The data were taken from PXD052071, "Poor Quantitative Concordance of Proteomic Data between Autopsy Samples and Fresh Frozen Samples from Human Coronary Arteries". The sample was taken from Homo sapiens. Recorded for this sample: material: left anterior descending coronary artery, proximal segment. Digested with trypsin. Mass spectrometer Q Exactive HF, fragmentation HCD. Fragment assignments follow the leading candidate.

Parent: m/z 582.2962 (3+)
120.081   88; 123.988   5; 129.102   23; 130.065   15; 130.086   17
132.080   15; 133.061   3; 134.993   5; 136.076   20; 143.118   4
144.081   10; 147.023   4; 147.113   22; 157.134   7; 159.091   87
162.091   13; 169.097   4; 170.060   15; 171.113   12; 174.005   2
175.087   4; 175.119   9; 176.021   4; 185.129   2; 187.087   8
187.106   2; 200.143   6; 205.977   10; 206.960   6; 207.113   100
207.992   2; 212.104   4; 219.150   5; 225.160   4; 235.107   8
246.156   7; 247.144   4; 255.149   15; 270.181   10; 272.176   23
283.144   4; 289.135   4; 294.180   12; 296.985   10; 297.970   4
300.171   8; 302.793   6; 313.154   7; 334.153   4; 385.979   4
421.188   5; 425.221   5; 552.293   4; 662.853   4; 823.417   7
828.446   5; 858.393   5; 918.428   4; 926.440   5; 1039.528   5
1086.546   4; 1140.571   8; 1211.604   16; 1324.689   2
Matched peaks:
imm F	120.081
y1-H2O	129.102
y1-NH3	130.086
y1	147.113
int LA-CO	157.134
imm W	159.091
int LA	185.129
a2	207.113
b2	235.107
int WL-CO	272.176
y2	294.180
int WL	300.171
int FW	334.153
b3	421.188
y3	425.221
y11++	662.853
y7	926.440
y8	1039.528
y9	1140.571
y10	1211.604
y11	1324.689
Call: SFWLATIERSEMFK, near certain
Modified residues: none
Chemical formula: C81H121N19O22S
Precursor mass error: +0.8 ppm
Bond coverage: 9 of 13
Observed mass: 1743.867 Da
Peptide ends: one end was not made by the enzyme
Stretches of unproven order: S1-F2, E8-E11